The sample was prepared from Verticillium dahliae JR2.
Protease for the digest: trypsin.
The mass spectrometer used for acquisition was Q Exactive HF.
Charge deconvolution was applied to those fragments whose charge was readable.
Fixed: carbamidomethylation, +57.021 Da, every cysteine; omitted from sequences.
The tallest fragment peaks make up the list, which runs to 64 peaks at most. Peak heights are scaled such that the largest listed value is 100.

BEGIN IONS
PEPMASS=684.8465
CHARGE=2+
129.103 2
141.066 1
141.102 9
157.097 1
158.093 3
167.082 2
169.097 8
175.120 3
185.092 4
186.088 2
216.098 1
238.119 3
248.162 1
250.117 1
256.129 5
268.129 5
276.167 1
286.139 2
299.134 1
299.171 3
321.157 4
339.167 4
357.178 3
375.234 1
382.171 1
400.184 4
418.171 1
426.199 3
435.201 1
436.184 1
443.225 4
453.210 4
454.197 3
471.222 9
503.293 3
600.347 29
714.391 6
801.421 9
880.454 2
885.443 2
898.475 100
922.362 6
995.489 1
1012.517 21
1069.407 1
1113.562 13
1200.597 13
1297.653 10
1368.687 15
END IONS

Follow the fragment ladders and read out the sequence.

The precursor sits at m/z 684.8465 with charge 2+, so the neutral mass is 1367.678 Da.

y series (read from the C-terminus; start 19.018, water plus a proton):
y1 175.120: +156.102 = R
y2 276.167: +101.047 = T
y3 375.234: +99.067 = V
y? 503.293: +128.059 = perhaps Q, or A + G (order unknown)
y? 600.347: +97.054 = P
y? 714.391: +114.044 = N
y? 801.421: +87.030 = S
y? 898.475: +97.054 = P
y? 1012.517: +114.042 = N
y? 1113.562: +101.045 = T
y? 1200.597: +87.035 = S
y? 1297.653: +97.056 = P
Last y -> MH+ (whole peptide): 71.03 = A

b ions read from the N-terminal end; the starting point is a proton (1.007):
b2 169.097: +168.090 = perhaps A + P (order unknown)
b3 256.129: +87.032 = S
b4 357.178: +101.049 = T
b5 471.222: +114.044 = N

Sequence with mass gaps: APSTNPSNP[128.059]VTR.

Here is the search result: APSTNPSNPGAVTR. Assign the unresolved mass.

GA accounts for the 128.059 gap (calc. 128.059).
Calculated mass 1367.679 Da; observed 1367.678 Da.

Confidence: 0.99
What each peak is:
- 141.102: a2
- 157.097: internal PS-CO
- 158.093: y1-NH3
- 167.082: internal PS-H2O
- 169.097: b2
- 175.120: y1
- 185.092: internal PS
- 216.098: internal TN
- 238.119: b3-H2O
- 256.129: b3
- 268.129: internal PST-H2O
- 276.167: y2
- 286.139: internal PST
- 299.134: internal NPS
- 339.167: b4-H2O
- 357.178: b4
- 375.234: y3
- 400.184: internal PSTN
- 443.225: a5
- 453.210: b5-H2O
- 454.197: b5-NH3
- 471.222: b5
- 503.293: y5
- 600.347: y6
- 714.391: y7
- 801.421: y8
- 898.475: y9
- 995.489: y10-NH3
- 1012.517: y10
- 1113.562: y11
- 1200.597: y12
- 1297.653: y13
- 1368.687: prec